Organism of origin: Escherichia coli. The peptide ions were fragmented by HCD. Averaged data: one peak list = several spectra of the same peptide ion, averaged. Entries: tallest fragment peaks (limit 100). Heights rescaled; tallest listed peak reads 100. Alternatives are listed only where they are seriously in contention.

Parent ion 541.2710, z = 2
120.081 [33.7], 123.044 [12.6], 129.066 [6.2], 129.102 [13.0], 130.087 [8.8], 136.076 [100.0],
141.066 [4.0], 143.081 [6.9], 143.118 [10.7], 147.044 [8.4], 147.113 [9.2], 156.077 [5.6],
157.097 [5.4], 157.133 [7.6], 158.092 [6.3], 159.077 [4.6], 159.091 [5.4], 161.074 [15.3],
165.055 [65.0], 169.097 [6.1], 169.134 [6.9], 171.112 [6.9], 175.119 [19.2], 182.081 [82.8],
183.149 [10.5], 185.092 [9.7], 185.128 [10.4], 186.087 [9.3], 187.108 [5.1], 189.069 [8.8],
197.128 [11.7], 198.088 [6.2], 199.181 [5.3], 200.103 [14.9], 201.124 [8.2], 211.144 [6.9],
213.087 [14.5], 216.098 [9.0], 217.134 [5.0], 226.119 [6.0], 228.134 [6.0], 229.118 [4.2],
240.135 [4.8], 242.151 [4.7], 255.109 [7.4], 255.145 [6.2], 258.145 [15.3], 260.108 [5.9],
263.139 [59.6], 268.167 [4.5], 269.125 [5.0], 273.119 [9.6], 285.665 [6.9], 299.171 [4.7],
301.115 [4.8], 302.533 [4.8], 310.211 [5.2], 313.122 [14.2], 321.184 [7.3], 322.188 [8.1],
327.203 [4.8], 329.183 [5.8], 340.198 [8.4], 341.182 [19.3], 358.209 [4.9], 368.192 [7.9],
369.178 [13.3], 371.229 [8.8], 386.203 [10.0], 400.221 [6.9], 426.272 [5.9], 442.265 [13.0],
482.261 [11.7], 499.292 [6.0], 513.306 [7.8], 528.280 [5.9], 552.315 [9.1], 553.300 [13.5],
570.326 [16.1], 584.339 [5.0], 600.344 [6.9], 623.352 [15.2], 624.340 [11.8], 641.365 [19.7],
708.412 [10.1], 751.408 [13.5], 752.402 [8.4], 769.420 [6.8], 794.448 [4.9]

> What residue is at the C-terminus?
Tyrosine [Y].

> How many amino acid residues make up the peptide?
11 residues.

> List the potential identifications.
1) QSGILAAAGMY 99%

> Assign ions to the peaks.
182.081  y1 +Y
313.122  y2 +M
216.098  b2 +QS
273.119  b3 +G
386.203  b4 +I
499.292  b5 +L
570.326  b6 +A
641.365  b7 +A
769.420  b9 +AG
198.088  b2-H2O
255.109  b3-H2O
368.192  b4-H2O
369.178  b4-NH3
482.261  b5-NH3
552.315  b6-H2O
553.300  b6-NH3
623.352  b7-H2O
624.340  b7-NH3
751.408  b9-H2O
752.402  b9-NH3
358.209  a4
200.103  int. AAG
240.135  int. SGI-H2O
258.145  int. SGI
260.108  int. AGM
327.203  int. LAAA
371.229  int. SGIL
136.076  imm. Y

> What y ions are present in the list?
y1 and y2.